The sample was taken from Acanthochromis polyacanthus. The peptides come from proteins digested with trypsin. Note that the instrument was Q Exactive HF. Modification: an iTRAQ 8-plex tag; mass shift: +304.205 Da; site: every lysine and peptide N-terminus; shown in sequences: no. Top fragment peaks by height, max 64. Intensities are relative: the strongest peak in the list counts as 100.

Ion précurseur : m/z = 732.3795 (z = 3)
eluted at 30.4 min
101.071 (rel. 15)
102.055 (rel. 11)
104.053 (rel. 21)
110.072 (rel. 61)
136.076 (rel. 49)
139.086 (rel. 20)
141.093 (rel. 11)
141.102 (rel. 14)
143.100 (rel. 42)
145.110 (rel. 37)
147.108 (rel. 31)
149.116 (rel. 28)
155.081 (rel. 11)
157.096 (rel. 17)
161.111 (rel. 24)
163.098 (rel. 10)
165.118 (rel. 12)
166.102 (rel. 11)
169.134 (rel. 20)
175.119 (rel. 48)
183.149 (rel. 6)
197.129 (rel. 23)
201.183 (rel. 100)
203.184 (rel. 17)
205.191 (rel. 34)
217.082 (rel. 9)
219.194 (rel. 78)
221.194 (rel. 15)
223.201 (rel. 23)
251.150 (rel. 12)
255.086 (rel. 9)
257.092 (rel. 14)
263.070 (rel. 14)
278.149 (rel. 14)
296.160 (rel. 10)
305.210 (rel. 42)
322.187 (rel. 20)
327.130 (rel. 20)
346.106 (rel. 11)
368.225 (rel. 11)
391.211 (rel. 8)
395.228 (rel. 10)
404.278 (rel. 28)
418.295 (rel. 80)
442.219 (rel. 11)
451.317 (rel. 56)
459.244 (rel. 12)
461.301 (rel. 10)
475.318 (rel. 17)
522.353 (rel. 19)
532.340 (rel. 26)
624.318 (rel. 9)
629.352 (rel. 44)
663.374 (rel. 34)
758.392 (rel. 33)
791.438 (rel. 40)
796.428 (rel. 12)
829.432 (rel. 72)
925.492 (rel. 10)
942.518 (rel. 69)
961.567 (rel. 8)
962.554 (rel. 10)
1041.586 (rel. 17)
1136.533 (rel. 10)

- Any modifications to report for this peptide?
  Yes, as follows: oxidation on M6.

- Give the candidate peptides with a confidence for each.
  IGGMQM(ox)DTVLAEGLHFR
Estimated probability: 99%
Other possibilities: nothing close

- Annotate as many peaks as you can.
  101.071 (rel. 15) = imm Q
102.055 (rel. 11) = imm E
104.053 (rel. 21) = imm M
110.072 (rel. 61) = imm H
136.076 (rel. 49) = ?
139.086 (rel. 20) = ?
141.093 (rel. 11) = ?
141.102 (rel. 14) = ?
143.100 (rel. 42) = ?
145.110 (rel. 37) = ?
147.108 (rel. 31) = ?
149.116 (rel. 28) = ?
155.081 (rel. 11) = ?
157.096 (rel. 17) = ?
161.111 (rel. 24) = ?
163.098 (rel. 10) = ?
165.118 (rel. 12) = ?
166.102 (rel. 11) = ?
169.134 (rel. 20) = ?
175.119 (rel. 48) = y1
183.149 (rel. 6) = ?
197.129 (rel. 23) = ?
201.183 (rel. 100) = ?
203.184 (rel. 17) = ?
205.191 (rel. 34) = ?
217.082 (rel. 9) = ?
219.194 (rel. 78) = ?
221.194 (rel. 15) = ?
223.201 (rel. 23) = ?
251.150 (rel. 12) = ?
255.086 (rel. 9) = ?
257.092 (rel. 14) = ?
263.070 (rel. 14) = ?
278.149 (rel. 14) = ?
296.160 (rel. 10) = ?
305.210 (rel. 42) = whole tag
322.187 (rel. 20) = y2
327.130 (rel. 20) = ?
346.106 (rel. 11) = ?
368.225 (rel. 11) = ?
391.211 (rel. 8) = ?
395.228 (rel. 10) = ?
404.278 (rel. 28) = ?
418.295 (rel. 80) = b1
442.219 (rel. 11) = y3-17
451.317 (rel. 56) = ?
459.244 (rel. 12) = y3
461.301 (rel. 10) = ?
475.318 (rel. 17) = b2
522.353 (rel. 19) = ?
532.340 (rel. 26) = b3
624.318 (rel. 9) = ?
629.352 (rel. 44) = y5
663.374 (rel. 34) = b4
758.392 (rel. 33) = y6
791.438 (rel. 40) = b5
796.428 (rel. 12) = ?
829.432 (rel. 72) = y7
925.492 (rel. 10) = y8-17
942.518 (rel. 69) = y8
961.567 (rel. 8) = ?
962.554 (rel. 10) = ?
1041.586 (rel. 17) = y9
1136.533 (rel. 10) = b8-18

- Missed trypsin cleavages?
  It has none.

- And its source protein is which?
  Prohibitin (A0A3Q1G9X9), residues 63 to 79 (not unique: other genes encoding it, 1).

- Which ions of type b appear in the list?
  b1, b2, b3, b4 and b5.

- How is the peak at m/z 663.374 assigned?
  Assignment for m/z 663.374: b4, i.e. the first 4 residues (IGGM), charge 1+.